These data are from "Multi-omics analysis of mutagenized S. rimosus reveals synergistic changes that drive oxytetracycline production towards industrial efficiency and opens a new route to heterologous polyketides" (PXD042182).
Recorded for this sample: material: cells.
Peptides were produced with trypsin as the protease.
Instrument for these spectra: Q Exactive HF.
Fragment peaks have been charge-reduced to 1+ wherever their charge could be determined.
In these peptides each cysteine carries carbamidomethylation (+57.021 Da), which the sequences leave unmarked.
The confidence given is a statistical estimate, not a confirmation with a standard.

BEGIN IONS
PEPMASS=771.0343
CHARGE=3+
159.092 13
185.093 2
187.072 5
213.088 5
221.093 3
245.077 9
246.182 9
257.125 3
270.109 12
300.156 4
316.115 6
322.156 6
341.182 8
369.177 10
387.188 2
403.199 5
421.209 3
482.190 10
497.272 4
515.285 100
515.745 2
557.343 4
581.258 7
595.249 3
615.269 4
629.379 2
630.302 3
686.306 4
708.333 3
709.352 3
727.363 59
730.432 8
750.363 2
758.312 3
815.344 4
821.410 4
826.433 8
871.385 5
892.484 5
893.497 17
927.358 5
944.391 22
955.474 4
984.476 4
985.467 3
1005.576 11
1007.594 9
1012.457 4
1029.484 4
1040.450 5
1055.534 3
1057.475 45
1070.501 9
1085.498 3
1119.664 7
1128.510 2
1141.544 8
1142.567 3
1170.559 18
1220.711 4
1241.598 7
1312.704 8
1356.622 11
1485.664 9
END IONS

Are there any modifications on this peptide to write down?
No modification to report.

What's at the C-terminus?
Lysine, i.e. K.

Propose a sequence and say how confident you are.
WYAGHAEELLADEVPDPGDVK
Assignment confidence: 99%

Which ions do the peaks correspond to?
immonium W = 159.092, internal PD-CO = 185.093, internal AD = 187.072, internal PD = 213.088, internal DE = 245.077, y_2 = 246.182, internal DPG = 270.109, internal LAD = 300.156, internal ADE = 316.115, a_2 = 322.156, internal PGDV = 369.177, internal PDPGD = 482.190, y_5-H2O = 497.272, y_5 = 515.285, internal PDPGDV = 581.258, b_5 = 615.269, b_6 = 686.306, y_7-H2O = 709.352, y_7 = 727.363, b_7 = 815.344, y_8 = 826.433, b_8 = 944.391, y_9 = 955.474, a_9 = 1029.484, b_9 = 1057.475, y_10 = 1070.501, y_11 = 1141.544, a_10 = 1142.567, b_10 = 1170.559, b_11 = 1241.598, b_12 = 1356.622, b_13 = 1485.664

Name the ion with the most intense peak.
Ion: y_5. m/z: 515.285. Corresponds to the last 5 residues (PGDVK), charge 1+.